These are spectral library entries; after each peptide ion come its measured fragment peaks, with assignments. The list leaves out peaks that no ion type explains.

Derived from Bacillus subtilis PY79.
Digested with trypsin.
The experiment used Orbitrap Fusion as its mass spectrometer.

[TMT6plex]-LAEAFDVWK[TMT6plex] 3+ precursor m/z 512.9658
- 876.469 (100) b6+
- 562.357 (93) y2+
- 376.277 (77) y1+
- 614.373 (69) b4+
- 543.336 (65) b3+
- 120.081 (36) imm(F)
- 230.171 (36) cleaved tag
- 414.293 (28) b2+
- 545.329 (26) y2-NH3+
- 159.092 (25) imm(W)
- 343.255 (17) b1+
- 761.443 (13) b5+
- 661.426 (11) y3+
- 515.341 (9) a3+
- 586.378 (9) a4+
- 315.260 (9) a1+
- 263.103 (8) internal FD
- 776.454 (8) y4+
- 733.448 (5) a5+
- 386.297 (5) a2+
Estimated confidence: 99%

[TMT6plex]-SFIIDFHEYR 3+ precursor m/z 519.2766
- 464.272 (100) b2+
- 604.285 (95) y4+
- 577.356 (79) b3+
- 805.468 (73) b5+
- 751.354 (47) y5+
- 467.226 (44) y3+
- 866.382 (42) y6+
- 338.183 (40) y2+
- 110.071 (37) imm(H)
- 120.081 (35) imm(F)
- 230.170 (28) cleaved tag
- 317.203 (25) b1+
- 549.361 (25) a3+
- 436.277 (23) a2+
- 175.119 (17) y1+
- 979.466 (14) y7+
- 285.135 (13) internal FH
- 690.441 (12) b4+
- 267.109 (10) internal HE
- 136.076 (8) imm(Y)
- 446.262 (7) b2-H2O+
- 400.162 (7) internal DFH
- 414.178 (6) internal FHE
- 952.537 (6) b6+
- 529.205 (6) internal DFHE
Estimated confidence: 99%

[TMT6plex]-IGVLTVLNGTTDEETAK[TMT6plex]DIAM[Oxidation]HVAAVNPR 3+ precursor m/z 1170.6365
- 230.171 (100) cleaved tag
- 499.347 (64) b3+
- 400.278 (43) b2+
- 612.432 (42) b4+
- 713.481 (42) b5+
- 2407.257 (37) y21-CH4SO+
- 1130.652 (34) y11-CH4SO+
- 1017.563 (33) y10-CH4SO+
- 471.352 (32) a3+
- 315.261 (30) a1+
- 343.256 (28) b1+
- 812.551 (26) b6+
- 627.361 (25) y6+
- 863.489 (24) y8+
- 1775.019 (18) y15-CH4SO+
- 794.539 (16) b6-H2O+
- 272.173 (14) y2+
- 1245.681 (13) y12-CH4SO+
- 726.431 (13) y7+
- 1904.070 (13) y16-CH4SO+
- 925.637 (12) b7+
- 695.469 (12) b5-H2O+
- 175.119 (12) y1+
- 946.527 (12) y9-CH4SO+
- 386.216 (11) y3+
- 110.071 (11) imm(H)
- 556.324 (11) y5+
- 255.146 (10) y2-NH3+
Estimated confidence: 99%

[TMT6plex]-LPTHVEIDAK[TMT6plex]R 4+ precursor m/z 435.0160
- 110.071 (100) imm(H)
- 1059.636 (88) y7+
- 343.255 (85) b1+
- 541.356 (75) b3+
- 603.416 (67) y3+
- 960.569 (67) y6+
- 230.170 (47) cleaved tag
- 678.415 (33) b4+
- 831.528 (30) y5+
- 523.345 (30) b3-H2O+
- 650.421 (27) a4+
- 175.119 (24) y1+
- 1196.697 (23) y8+
- 315.260 (22) a1+
- 513.361 (18) a3+
- 942.558 (15) y6-H2O+
- 440.308 (14) b2+
- 660.408 (10) b4-H2O+
- 701.415 (10) y4-NH3+
- 229.118 (8) internal VE
- 1297.744 (7) y9+
- 201.123 (6) internal VE-CO
- 429.303 (6) internal AK[TMT6plex]
- 586.389 (6) y3-NH3+
- 453.767 (6) b6++
- 359.725 (6) y4++
- 515.352 (6) y2-NH3+
Estimated confidence: 99%